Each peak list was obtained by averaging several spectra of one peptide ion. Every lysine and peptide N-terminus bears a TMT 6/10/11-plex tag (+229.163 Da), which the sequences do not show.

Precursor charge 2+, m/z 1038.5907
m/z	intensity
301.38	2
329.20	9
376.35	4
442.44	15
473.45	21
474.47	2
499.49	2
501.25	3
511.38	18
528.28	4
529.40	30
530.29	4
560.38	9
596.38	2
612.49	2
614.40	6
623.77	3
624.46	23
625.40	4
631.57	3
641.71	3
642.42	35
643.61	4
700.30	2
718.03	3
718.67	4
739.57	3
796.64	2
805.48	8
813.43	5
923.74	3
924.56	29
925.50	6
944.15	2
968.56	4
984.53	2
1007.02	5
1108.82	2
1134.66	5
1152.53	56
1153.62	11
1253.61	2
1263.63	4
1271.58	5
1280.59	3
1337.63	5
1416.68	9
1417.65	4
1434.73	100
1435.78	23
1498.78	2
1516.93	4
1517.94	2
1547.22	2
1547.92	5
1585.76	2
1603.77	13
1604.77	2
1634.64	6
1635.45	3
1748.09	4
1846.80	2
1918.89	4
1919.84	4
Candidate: VLSLPGQPSYSSASPK, 99%
Formula: C88[13C]8H156N20[15N]2O28
Peak annotations:
301.38	2	a1
329.20	9	b1
376.35	4	y1
442.44	15	b2
473.45	21	y2
474.47	2	y2 M+1
499.49	2	n/a
501.25	3	a3
511.38	18	b3-18
528.28	4	y8^2+
529.40	30	b3
530.29	4	b3 M+1
560.38	9	y3
596.38	2	n/a
612.49	2	n/a
614.40	6	n/a
623.77	3	n/a
624.46	23	b4-18
625.40	4	b4-18 M+1
631.57	3	y4
641.71	3	n/a
642.42	35	b4
643.61	4	b4 M+1
700.30	2	y5-18
718.03	3	y12^2+
718.67	4	n/a
739.57	3	b5
796.64	2	b6
805.48	8	y6
813.43	5	n/a
923.74	3	n/a
924.56	29	b7
925.50	6	b7 M+1
944.15	2	n/a
968.56	4	y7
984.53	2	n/a
1007.02	5	n/a
1108.82	2	b9
1134.66	5	y9-18
1152.53	56	y9
1153.62	11	y9 M+1
1253.61	2	b10-18
1263.63	4	y10-17
1271.58	5	b10
1280.59	3	y10
1337.63	5	y11
1416.68	9	y12-18
1417.65	4	n/a
1434.73	100	y12
1435.78	23	y12 M+1
1498.78	2	b13-18
1516.93	4	b13
1517.94	2	b13 M+1
1547.22	2	n/a
1547.92	5	y13
1585.76	2	b14-18
1603.77	13	b14
1604.77	2	b14 M+1
1634.64	6	n/a
1635.45	3	n/a
1748.09	4	y15
1846.80	2	n/a
1918.89	4	n/a
1919.84	4	n/a

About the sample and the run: The sample analysed here came from Zea mays. Fragmentation type: CID. Fragments were measured at unit resolution, so match them within 0.5 m/z.